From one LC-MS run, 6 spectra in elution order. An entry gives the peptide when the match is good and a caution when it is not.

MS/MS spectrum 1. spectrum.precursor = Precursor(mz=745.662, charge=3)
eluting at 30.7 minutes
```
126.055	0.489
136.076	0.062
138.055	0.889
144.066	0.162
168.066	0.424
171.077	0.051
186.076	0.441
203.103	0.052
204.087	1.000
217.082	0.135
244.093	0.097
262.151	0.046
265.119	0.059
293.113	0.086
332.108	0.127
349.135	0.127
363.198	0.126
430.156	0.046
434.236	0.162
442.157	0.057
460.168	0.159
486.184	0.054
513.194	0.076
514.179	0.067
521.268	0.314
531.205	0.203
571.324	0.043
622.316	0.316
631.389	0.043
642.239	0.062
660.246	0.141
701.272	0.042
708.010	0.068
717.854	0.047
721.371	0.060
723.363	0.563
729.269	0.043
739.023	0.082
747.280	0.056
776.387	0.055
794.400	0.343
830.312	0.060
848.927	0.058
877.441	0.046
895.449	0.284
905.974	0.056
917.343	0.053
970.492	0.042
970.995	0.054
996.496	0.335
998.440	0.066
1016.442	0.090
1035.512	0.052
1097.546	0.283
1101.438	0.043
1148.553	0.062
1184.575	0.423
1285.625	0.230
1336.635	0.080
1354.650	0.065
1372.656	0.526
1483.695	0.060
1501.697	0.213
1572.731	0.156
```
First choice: none found
Precursor neutral mass: 2233.964 Da

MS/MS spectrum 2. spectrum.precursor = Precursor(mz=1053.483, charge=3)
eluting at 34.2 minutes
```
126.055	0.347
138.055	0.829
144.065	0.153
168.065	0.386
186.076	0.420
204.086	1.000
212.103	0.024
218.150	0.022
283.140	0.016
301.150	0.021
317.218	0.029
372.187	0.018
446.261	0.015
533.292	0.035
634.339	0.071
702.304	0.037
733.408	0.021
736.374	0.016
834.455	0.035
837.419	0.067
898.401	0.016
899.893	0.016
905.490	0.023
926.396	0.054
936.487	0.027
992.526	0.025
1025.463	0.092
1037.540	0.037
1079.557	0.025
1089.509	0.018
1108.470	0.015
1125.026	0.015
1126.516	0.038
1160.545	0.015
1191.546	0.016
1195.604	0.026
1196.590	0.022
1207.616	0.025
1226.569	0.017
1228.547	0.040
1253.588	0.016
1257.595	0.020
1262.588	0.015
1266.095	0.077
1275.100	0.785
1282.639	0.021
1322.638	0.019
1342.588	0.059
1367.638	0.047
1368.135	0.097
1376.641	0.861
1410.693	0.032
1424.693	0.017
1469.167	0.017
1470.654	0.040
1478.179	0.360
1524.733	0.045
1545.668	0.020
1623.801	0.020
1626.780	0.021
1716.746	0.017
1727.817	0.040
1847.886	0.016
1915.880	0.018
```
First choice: ASAAASQDSHVTTDQSSATVTSEVAK + O-linked sugar of composition HexNAc3 (+609.238 Da) (site open), highly likely
Precursor neutral mass: 3157.427 Da
Marked peaks: {"y2+": 218.150, "y3+": 317.218, "y4+": 446.261, "y5+": 533.292, "y6+": 634.339, "y7+": 733.408, "y8+": 834.455, "y9+": 905.490, "y10+": 992.526, "y11+": 1079.557, "y12+": 1207.616, "y13+": 1322.638, "y15+": 1524.733, "y16+": 1623.801, "y18+": 1847.886, "y21++": 1089.509, "y22++": 1125.026, "y23++": 1160.545, "b4+": 301.150, "b5+": 372.187, "b8+": 702.304, "b10+": 926.396, "b11+": 1025.463, "b12+": 1126.516, "b14+": 1342.588, "b15+": 1470.654, "b3-H2O+": 212.103, "b4-H2O+": 283.140, "b19-H2O++": 899.893, "b23-NH3++": 1108.470, "a10+": 898.401, "HexNAc fragment": 138.055, "HexNAc fragment": 144.065, "HexNAc-2H2O": 168.065, "HexNAc-H2O": 186.076, "HexNAc": 204.086, "Y0++": 1275.100, "Y1++": 1376.641}

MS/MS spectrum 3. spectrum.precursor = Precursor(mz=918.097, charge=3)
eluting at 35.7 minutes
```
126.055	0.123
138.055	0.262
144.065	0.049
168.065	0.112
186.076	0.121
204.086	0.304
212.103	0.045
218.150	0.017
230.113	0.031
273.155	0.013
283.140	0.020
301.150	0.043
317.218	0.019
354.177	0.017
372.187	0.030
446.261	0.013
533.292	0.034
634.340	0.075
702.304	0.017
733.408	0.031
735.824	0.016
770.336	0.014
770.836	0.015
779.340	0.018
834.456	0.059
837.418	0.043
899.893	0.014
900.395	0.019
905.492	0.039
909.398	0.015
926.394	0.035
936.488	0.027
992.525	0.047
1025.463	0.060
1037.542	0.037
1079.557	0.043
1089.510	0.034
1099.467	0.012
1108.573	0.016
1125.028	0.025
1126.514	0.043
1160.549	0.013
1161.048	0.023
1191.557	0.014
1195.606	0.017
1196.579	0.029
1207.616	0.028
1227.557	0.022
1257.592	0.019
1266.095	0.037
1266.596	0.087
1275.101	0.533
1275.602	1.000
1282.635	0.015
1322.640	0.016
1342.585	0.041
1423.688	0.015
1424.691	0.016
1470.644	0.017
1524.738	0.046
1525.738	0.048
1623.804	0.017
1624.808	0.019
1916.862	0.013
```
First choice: ASAAASQDSHVTTDQSSATVTSEVAK with O-linked sugar of composition HexNAc1 (+203.079 Da); the site is not settled, highly likely
Precursor neutral mass: 2751.269 Da
Marked peaks: {"y2+": 218.150, "y3+": 317.218, "y4+": 446.261, "y5+": 533.292, "y6+": 634.340, "y7+": 733.408, "y8+": 834.456, "y9+": 905.492, "y10+": 992.525, "y11+": 1079.557, "y12+": 1207.616, "y13+": 1322.640, "y14+": 1423.688, "y15+": 1524.738, "y16+": 1623.804, "y21++": 1089.510, "y22++": 1125.028, "y23++": 1160.549, "b3+": 230.113, "b4+": 301.150, "b5+": 372.187, "b8+": 702.304, "b10+": 926.394, "b11+": 1025.463, "b12+": 1126.514, "b13+": 1227.557, "b14+": 1342.585, "b15+": 1470.644, "b15++": 735.824, "b16++": 779.340, "b3-H2O+": 212.103, "b4-H2O+": 283.140, "b5-H2O+": 354.177, "b16-H2O++": 770.336, "b19-H2O++": 899.893, "a4+": 273.155, "HexNAc fragment": 138.055, "HexNAc fragment": 144.065, "HexNAc-2H2O": 168.065, "HexNAc-H2O": 186.076, "HexNAc": 204.086, "Y0++": 1275.101, "b16-H2O++ 13C": 770.836, "b19-H2O++ 13C": 900.395, "y23++ 13C": 1161.048, "Y0++ 13C": 1275.602, "y14+ 13C": 1424.691, "y15+ 13C": 1525.738, "y16+ 13C": 1624.808}

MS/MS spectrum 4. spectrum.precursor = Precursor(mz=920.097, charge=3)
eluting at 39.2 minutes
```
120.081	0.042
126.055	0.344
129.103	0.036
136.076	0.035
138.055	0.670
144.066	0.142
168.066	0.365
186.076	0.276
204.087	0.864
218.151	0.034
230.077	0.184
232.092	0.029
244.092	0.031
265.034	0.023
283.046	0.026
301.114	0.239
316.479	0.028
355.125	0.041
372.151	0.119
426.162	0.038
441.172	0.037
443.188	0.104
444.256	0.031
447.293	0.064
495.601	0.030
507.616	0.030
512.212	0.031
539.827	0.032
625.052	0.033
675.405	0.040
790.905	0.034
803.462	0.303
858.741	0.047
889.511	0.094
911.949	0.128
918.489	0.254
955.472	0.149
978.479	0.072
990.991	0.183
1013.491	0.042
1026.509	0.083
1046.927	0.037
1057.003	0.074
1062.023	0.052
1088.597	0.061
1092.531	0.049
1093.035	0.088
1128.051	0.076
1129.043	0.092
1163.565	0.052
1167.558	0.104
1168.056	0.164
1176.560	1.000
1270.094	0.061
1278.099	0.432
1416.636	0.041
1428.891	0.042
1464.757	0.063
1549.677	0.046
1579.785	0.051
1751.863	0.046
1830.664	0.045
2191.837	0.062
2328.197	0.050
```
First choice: DNAAASATADSTTSAVDQLDKTAK plus O-linked sugar of composition HexNAc2 (+406.159 Da), site not determined, highly likely
Precursor neutral mass: 2757.269 Da
Marked peaks: {"y2+": 218.151, "y4+": 447.293, "y6+": 675.405, "y7+": 803.462, "y8+": 918.489, "y10+": 1088.597, "y14+": 1464.757, "y15+": 1579.785, "y17+": 1751.863, "y18++": 911.949, "y19++": 955.472, "y20++": 990.991, "y21++": 1026.509, "y22++": 1062.023, "b2+": 230.077, "b3+": 301.114, "b4+": 372.151, "b5+": 443.188, "b17+": 1549.677, "y1-H2O+": 129.103, "b4-NH3+": 355.125, "b5-NH3+": 426.162, "b6-H2O+": 512.212, "b16-H2O+": 1416.636, "HexNAc fragment": 138.055, "HexNAc fragment": 144.066, "HexNAc-2H2O": 168.066, "HexNAc-H2O": 186.076, "HexNAc": 204.087, "Y0++": 1176.560, "Y1++": 1278.099, "int(DQ)": 244.092}

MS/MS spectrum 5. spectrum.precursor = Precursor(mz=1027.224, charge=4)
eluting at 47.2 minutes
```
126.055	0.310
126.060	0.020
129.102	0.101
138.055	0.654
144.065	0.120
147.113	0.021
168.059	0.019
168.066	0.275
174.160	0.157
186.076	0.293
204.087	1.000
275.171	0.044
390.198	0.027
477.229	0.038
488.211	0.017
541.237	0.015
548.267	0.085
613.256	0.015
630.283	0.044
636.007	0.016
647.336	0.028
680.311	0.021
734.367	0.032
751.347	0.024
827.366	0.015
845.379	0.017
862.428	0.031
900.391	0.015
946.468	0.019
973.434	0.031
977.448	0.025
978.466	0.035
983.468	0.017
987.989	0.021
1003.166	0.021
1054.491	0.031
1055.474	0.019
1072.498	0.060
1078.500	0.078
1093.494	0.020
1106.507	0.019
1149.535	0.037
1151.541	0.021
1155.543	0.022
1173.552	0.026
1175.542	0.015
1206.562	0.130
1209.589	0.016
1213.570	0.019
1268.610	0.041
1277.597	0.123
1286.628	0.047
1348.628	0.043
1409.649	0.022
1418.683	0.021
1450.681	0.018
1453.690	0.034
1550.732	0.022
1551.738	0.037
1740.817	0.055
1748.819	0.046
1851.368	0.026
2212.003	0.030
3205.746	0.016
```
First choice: GNSAASAASQQVTLSAGSQTETTAAGATDQSVASDGAK, carrying O-linked sugar of composition HexNAc3 (+609.238 Da) at an undetermined site, highly likely
Precursor neutral mass: 4104.867 Da
Marked peaks: {"y1+": 147.113, "y3+": 275.171, "y4+": 390.198, "y5+": 477.229, "y6+": 548.267, "y7+": 647.336, "y8+": 734.367, "y9+": 862.428, "y10+": 977.448, "y11+": 1078.500, "y12+": 1149.535, "y13+": 1206.562, "y14+": 1277.597, "y15+": 1348.628, "y17+": 1550.732, "b6+": 488.211, "b8+": 630.283, "b10+": 845.379, "b11+": 973.434, "b12+": 1072.498, "b13+": 1173.552, "b14+": 1286.628, "y1-H2O+": 129.102, "b7-H2O+": 541.237, "b8-NH3+": 613.256, "b10-H2O+": 827.366, "b12-H2O+": 1054.491, "b12-NH3+": 1055.474, "b13-H2O+": 1155.543, "b14-H2O+": 1268.610, "HexNAc fragment": 138.055, "HexNAc fragment": 144.065, "HexNAc-2H2O": 168.066, "HexNAc-H2O": 186.076, "HexNAc": 204.087, "Y0++": 1748.819, "y17+ 13C": 1551.738}

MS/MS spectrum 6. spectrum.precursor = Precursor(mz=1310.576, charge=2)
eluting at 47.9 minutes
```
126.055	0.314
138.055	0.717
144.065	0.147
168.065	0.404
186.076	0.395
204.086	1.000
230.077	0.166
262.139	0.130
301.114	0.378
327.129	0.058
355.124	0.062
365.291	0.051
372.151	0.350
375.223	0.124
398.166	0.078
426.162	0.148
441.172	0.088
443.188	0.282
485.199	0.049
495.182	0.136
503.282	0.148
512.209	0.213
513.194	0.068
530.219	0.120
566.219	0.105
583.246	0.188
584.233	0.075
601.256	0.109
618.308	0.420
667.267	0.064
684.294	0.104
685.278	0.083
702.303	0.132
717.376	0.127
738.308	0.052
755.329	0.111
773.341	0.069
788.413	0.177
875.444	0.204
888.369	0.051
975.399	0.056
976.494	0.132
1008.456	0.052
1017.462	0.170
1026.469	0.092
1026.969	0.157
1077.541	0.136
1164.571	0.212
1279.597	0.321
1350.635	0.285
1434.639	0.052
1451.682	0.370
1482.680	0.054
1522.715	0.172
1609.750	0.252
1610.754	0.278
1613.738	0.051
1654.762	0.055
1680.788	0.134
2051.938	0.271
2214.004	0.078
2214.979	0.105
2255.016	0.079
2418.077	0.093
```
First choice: DNAAASATADSTTSAVDQLDK, carrying O-linked sugar of composition HexNAc2Hex1 (+568.212 Da) at an undetermined site, highly likely
Precursor neutral mass: 2619.137 Da
Marked peaks: {"y2+": 262.139, "y3+": 375.223, "y4+": 503.282, "y5+": 618.308, "y6+": 717.376, "y7+": 788.413, "y8+": 875.444, "y9+": 976.494, "y10+": 1077.541, "y11+": 1164.571, "y12+": 1279.597, "y13+": 1350.635, "y14+": 1451.682, "y15+": 1522.715, "y16+": 1609.750, "y17+": 1680.788, "b2+": 230.077, "b3+": 301.114, "b4+": 372.151, "b5+": 443.188, "b6+": 530.219, "b7+": 601.256, "b8+": 702.303, "b9+": 773.341, "b10+": 888.369, "b11+": 975.399, "b16+": 1434.639, "b4-NH3+": 355.124, "b5-NH3+": 426.162, "b6-H2O+": 512.209, "b6-NH3+": 513.194, "b7-H2O+": 583.246, "b7-NH3+": 584.233, "b8-H2O+": 684.294, "b8-NH3+": 685.278, "b9-H2O+": 755.329, "HexNAc fragment": 138.055, "HexNAc fragment": 144.065, "HexNAc-2H2O": 168.065, "HexNAc-H2O": 186.076, "HexNAc": 204.086, "Y0++": 1026.469, "Y0+": 2051.938, "Y1+": 2255.016, "Y0++ 13C": 1026.969, "y16+ 13C": 1610.754}

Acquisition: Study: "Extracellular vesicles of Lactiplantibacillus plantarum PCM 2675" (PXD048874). The sample: organism: Lactiplantibacillus plantarum; strain: PCM 2675; material: extracellular vesicles; medium: MRS agar. The enzyme used for digestion was trypsin. The mass spectrometer used for acquisition was Q Exactive HF.